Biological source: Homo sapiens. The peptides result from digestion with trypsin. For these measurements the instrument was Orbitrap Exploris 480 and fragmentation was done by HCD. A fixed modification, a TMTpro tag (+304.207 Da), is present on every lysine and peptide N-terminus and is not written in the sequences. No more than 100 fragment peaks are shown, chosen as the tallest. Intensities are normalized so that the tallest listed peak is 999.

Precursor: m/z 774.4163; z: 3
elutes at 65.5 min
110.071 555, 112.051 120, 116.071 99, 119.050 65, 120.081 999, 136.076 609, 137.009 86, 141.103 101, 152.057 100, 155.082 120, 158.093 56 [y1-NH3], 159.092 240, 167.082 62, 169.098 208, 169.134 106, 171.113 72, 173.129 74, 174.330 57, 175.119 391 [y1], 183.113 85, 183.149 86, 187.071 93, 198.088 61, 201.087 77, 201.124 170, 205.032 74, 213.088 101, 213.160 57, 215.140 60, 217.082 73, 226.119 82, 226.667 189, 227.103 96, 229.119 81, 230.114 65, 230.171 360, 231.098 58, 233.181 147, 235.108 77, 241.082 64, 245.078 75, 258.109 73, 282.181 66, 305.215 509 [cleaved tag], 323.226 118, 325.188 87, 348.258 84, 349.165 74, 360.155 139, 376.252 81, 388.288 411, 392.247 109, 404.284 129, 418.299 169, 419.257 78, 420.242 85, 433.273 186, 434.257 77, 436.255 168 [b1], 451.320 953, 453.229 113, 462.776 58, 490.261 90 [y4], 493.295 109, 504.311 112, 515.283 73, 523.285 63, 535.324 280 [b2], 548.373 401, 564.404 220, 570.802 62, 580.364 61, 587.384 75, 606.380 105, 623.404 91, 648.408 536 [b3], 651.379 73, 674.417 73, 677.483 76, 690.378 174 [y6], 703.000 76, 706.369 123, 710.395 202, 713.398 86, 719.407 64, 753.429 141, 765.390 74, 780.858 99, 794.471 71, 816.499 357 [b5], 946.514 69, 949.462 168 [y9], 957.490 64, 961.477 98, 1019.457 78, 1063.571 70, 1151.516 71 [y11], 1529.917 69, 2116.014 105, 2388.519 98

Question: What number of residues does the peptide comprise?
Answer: Number of residues: 19.

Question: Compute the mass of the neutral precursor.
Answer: 2320.227 Da [(m/z − 1.00728) × 3].

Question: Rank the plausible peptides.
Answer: {"MVIPALIQSDSGDSIEVSR": 0.99}

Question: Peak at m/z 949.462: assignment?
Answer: m/z: 949.462 | Ion: y9 | Description: the last 9 residues (SGDSIEVSR), charge 1+